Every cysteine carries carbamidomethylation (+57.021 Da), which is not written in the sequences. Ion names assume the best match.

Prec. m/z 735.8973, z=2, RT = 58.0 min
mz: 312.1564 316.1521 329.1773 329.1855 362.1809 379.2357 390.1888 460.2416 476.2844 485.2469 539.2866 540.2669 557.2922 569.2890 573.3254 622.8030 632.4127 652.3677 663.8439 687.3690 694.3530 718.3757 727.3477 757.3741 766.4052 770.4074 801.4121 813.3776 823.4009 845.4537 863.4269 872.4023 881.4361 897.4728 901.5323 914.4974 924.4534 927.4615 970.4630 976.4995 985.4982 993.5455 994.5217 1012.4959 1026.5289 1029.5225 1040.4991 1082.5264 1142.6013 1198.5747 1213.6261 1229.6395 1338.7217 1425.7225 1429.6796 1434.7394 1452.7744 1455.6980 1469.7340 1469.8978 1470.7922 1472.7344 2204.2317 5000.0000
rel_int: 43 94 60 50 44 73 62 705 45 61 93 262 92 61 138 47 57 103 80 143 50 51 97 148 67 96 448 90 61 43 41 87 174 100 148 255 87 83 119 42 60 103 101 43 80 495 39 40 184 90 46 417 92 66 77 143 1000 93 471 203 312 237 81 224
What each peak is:
| m/z | ion |
|---|---|
| 312.1564 | b3-NH3 |
| 316.1521 | internal SLD |
| 329.1855 | b3 |
| 460.2416 | y4 |
| 539.2866 | b5-H2O |
| 540.2669 | b5-NH3 |
| 557.2922 | b5 |
| 573.3254 | y5 |
| 652.3677 | b6-H2O |
| 687.3690 | y6 |
| 766.4052 | b7-H2O |
| 801.4121 | y7 |
| 881.4361 | b8-NH3 |
| 897.4728 | y8-NH3 |
| 914.4974 | y8 |
| 993.5455 | b9-H2O |
| 994.5217 | b9-NH3 |
| 1012.4959 | y9-NH3 |
| 1029.5225 | y9 |
| 1142.6013 | y10 |
| 1229.6395 | y11 |
| 1470.7922 | p |
Match: QLSLDINNLPSEK (0.99)
PTMs: none
Chemical formula: C63H107N17O23
Bond coverage: 8 of 12
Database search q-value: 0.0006

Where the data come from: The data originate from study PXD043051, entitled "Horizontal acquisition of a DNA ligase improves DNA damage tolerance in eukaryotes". The sample material stems from Adineta vaga. Conditions of this sample: material: whole animal soluble protein extract. Proteins were subjected to digestion with trypsin. The instrument in this experiment was timsTOF Pro.